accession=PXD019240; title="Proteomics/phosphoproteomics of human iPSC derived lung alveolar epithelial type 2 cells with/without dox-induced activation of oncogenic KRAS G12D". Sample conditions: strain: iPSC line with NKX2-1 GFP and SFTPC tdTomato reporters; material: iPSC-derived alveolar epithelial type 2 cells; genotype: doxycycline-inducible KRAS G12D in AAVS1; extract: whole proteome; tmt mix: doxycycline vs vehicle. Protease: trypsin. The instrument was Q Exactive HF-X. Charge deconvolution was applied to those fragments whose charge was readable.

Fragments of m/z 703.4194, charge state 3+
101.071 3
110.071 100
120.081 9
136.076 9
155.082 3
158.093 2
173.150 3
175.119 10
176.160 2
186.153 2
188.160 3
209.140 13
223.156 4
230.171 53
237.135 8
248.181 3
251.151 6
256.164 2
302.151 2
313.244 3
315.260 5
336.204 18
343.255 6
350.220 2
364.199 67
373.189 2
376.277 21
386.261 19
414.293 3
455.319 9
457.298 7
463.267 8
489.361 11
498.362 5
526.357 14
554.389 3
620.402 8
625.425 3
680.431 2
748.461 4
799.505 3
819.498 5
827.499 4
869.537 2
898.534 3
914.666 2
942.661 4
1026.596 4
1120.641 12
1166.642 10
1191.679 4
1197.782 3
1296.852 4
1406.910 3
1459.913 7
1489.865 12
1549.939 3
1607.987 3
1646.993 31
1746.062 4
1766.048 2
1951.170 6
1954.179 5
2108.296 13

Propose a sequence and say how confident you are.
(+42.01)-ALHVPK(+229.16)APGFAQMLK(+229.16), 0.99

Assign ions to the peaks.
- 101.071: imm. Q
- 110.071: imm. H
- 120.081: imm. F
- 155.082: internal PG
- 209.140: internal HV-CO
- 223.156: internal LH-CO
- 230.171: whole tag
- 237.135: internal HV
- 251.151: internal LH
- 302.151: internal PGF
- 336.204: a(3)
- 350.220: internal LHV
- 364.199: b(3)
- 373.189: internal QML
- 376.277: y(1)
- 455.319: internal PK(+229.16)
- 463.267: b(4)
- 489.361: y(2)
- 526.357: internal PK(+229.16)A
- 554.389: internal VPK(+229.16)
- 620.402: y(3)
- 625.425: internal VPK(+229.16)A
- 680.431: internal PK(+229.16)APG
- 748.461: y(4)
- 819.498: y(5)
- 827.499: internal PK(+229.16)APGF
- 1120.641: y(8)
- 1191.679: y(9)

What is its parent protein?
T-complex protein 1 subunit theta (CCT8, P50990), residues 2 to 16.

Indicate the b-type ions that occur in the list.
b3 and b4.